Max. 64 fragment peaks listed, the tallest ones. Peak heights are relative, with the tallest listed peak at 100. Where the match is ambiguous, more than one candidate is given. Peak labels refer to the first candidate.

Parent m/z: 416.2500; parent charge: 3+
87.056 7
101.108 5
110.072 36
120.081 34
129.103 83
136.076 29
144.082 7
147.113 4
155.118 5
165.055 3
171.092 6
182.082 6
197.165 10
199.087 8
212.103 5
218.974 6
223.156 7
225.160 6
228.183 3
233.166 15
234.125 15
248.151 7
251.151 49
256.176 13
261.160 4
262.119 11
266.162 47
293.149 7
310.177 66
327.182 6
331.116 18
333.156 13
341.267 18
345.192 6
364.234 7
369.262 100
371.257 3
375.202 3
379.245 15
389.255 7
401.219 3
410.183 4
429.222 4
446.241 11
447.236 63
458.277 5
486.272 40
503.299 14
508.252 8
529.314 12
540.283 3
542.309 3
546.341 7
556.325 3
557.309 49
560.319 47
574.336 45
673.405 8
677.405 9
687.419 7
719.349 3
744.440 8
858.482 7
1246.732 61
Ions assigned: 87.056: immonium N, 101.108: a(1), 110.072: immonium H, 120.081: immonium F, 136.076: immonium Y, 182.082: y(1), 223.156: int. IH-CO, 225.160: b(2)-NH3, 233.166: int. LF-CO, 234.125: int. FN-CO, 251.151: int. IH, 261.160: int. LF, 262.119: int. FN, 266.162: int. HK, 293.149: y(2)-NH3, 310.177: y(2), 333.156: int. FNA, 364.234: int. IIH, 375.202: int. LFN, 379.245: int. IHK, 389.255: b(3), 429.222: y(3)-H2O, 446.241: int. LFNA, 447.236: y(3), 486.272: b(4)-NH3, 503.299: b(4), 542.309: y(4)-H2O, 546.341: a(5), 556.325: b(5)-H2O, 557.309: b(5)-NH3, 560.319: y(4), 574.336: b(5), 673.405: y(5), 687.419: b(6), 744.440: y(6), 858.482: y(7), 1246.732: prec
Hits:
- KLFNAIIHKY, 0.99
Formula: C61H95N15O13
Precursor error: +3.8 ppm
Intensity explained: 68%
From protein: Dystonin (DST, Q03001)
Organism: Homo sapiens
Precursor neutral mass: 1245.728 Da
Order not fixed by the main ion series: K1-F3

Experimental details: Origin (species): Homo sapiens. Experimental condition: extract: MHC class I immunoprecipitated peptides. Undigested sample; no protease applied. The measurements were made on orbitrap.